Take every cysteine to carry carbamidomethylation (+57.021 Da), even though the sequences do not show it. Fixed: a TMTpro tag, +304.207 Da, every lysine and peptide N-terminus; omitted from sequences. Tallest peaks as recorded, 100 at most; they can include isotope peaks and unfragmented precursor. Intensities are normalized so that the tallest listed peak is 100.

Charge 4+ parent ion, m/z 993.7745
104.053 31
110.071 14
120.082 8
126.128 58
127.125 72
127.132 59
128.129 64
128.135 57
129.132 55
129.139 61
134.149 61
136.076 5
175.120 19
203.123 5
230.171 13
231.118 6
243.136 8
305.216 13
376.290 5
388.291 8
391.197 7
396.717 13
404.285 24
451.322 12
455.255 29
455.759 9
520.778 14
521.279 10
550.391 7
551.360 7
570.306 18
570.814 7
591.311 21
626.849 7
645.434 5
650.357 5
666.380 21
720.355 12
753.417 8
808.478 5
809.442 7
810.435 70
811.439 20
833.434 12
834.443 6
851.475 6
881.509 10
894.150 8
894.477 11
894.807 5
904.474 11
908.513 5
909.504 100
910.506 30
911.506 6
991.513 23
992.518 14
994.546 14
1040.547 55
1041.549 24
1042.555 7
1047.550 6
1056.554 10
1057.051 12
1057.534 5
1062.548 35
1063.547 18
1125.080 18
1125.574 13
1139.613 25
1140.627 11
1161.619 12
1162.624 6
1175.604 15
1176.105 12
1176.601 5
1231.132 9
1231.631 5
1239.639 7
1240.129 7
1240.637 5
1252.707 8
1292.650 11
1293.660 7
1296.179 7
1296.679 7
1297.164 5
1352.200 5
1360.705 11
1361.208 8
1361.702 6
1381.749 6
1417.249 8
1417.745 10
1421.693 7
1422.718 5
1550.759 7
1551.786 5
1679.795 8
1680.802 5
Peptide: VFDSGVMVIELQTHKEEEMVASALETVSER (99%)
Modifications: only the fixed ones
Share of listed intensity explained: 86%
Taxon: Mus musculus
Neutral mass: 3971.069 Da
Stretches of unproven order: T26-V27, S28-E29
Peak assignments: immonium M 104.053; immonium H 110.071; immonium F 120.082; tag reporter 126.128; tag reporter 127.125; tag reporter 127.132; tag reporter 128.129; tag reporter 128.135; tag reporter 129.132; tag reporter 129.139; tag reporter 134.149; y1 175.120; internal-VM-CO 203.123; internal-VM 231.118; internal-IE 243.136; cleaved tag 305.216; a1 376.290; y3 391.197; b1 404.285; b2 551.360; y5 591.311; b3 666.380; y6 720.355; b4 753.417; b5 810.435; b5 iso1 811.439; y7 833.434; y7 iso1 834.443; a6 881.509; b18^3 894.150; b18^3 iso1 894.477; b18^3 iso2 894.807; y8 904.474; b6 909.504; b6 iso1 910.506; b6 iso2 911.506; y9 991.513; y9 iso1 992.518; b7 1040.547; b7 iso1 1041.549; b7 iso2 1042.555; y16-H2O^2 1047.550; y16^2 1056.554; y16^2 iso1 1057.051; y10 1062.548; y10 iso1 1063.547; y17^2 1125.080; y17^2 iso1 1125.574; b8 1139.613; y11 1161.619; y11 iso1 1162.624; y18^2 1175.604; y18^2 iso1 1176.105; y18^2 iso2 1176.601; y19-NH3^2 1231.132; y19-NH3^2 iso1 1231.631; y19^2 1239.639; b9 1252.707; y12 1292.650; y12 iso1 1293.660; y20^2 1296.179; y20^2 iso1 1296.679; y21-NH3^2 1352.200; y21^2 1360.705; y21^2 iso1 1361.208; y21^2 iso2 1361.702; b10 1381.749; y22^2 1417.249; y22^2 iso1 1417.745; y13 1421.693; y14 1550.759; y15 1679.795; y15 iso1 1680.802

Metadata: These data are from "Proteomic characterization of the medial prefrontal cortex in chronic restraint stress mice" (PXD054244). The sample was sourced from Mus musculus. The sample: material: medial prefrontal cortex. The peptides result from digestion with trypsin. Note that the instrument was Orbitrap Fusion Lumos.